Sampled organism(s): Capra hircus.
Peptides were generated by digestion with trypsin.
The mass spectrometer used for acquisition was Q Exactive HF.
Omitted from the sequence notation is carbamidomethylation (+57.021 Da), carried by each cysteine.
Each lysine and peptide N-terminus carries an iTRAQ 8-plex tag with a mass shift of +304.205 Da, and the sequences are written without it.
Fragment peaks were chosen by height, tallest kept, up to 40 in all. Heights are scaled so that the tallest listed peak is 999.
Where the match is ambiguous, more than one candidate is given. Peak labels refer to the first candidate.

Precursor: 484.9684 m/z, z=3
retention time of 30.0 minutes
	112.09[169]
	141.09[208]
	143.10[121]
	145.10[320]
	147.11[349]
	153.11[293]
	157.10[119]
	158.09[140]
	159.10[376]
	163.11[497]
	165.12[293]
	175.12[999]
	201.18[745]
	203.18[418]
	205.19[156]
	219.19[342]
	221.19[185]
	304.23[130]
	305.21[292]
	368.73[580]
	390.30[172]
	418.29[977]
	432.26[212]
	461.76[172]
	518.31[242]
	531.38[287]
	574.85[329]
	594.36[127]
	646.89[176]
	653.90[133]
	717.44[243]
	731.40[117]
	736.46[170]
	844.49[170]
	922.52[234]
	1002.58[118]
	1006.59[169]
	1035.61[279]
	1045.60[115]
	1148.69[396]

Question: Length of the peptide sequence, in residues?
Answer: Residue count: 7.

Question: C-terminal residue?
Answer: Arginine, written R.

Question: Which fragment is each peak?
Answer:
m/z 175.12: y1
m/z 736.46: y3
m/z 368.73: y3^2
m/z 922.52: y5
m/z 461.76: y5^2
m/z 1035.61: y6
m/z 518.31: y6^2
m/z 418.29: b1
m/z 531.38: b2
m/z 717.44: b4
m/z 158.09: y1-NH3
m/z 390.30: a1
m/z 112.09: Imm-R-NH3
m/z 305.21: tag ion

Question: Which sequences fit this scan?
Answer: LLADKER (90%)